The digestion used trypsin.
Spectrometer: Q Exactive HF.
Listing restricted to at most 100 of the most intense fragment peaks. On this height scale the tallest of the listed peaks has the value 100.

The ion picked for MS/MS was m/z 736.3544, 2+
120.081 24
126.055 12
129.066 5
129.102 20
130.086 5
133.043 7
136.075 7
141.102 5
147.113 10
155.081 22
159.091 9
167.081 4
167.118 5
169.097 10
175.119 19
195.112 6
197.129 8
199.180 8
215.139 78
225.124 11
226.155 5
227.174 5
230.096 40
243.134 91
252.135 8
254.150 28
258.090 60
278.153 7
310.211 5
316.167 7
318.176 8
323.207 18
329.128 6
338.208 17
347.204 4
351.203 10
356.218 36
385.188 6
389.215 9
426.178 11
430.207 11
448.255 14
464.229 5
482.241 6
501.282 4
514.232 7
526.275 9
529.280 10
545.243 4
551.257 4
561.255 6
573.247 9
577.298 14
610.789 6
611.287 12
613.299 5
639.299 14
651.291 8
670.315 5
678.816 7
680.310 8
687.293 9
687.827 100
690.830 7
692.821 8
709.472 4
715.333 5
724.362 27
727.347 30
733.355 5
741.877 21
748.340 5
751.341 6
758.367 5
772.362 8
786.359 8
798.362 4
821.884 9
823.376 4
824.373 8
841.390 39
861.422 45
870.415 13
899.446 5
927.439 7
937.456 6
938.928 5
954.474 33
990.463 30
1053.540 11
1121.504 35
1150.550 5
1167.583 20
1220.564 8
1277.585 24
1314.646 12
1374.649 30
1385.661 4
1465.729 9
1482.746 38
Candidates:
1) PPGVMEHFETATR	very strong, 99%
Elemental formula: C64H98N18O20S | Error: +1.2 ppm | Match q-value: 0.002 | Measured neutral mass: 1470.694 Da | Peptide ends: one end was not made by the enzyme | Residues the ladder does not order: A11-T12
Ions assigned: 175.119 is y1+; 347.204 is y3+; 448.255 is y4+; 577.298 is y5+; 724.362 is y6+; 861.422 is y7+; 990.463 is y8+; 1121.504 is y9+; 561.255 is y9++; 1220.564 is y10+; 610.789 is y10++; 1277.585 is y11+; 639.299 is y11++; 1374.649 is y12+; 687.827 is y12++; 195.112 is b2+; 252.135 is b3+; 351.203 is b4+; 482.241 is b5+; 611.287 is b6+; 748.340 is b7+; 678.816 is y12-H2O++; 464.229 is b5-H2O+; 167.118 is a2+; 323.207 is a4+; 727.347 is p-H2O++; 254.150 is PGV internal; 385.188 is PGVM internal; 514.232 is PGVME internal; 651.291 is PGVMEH internal; 120.081 is F immonium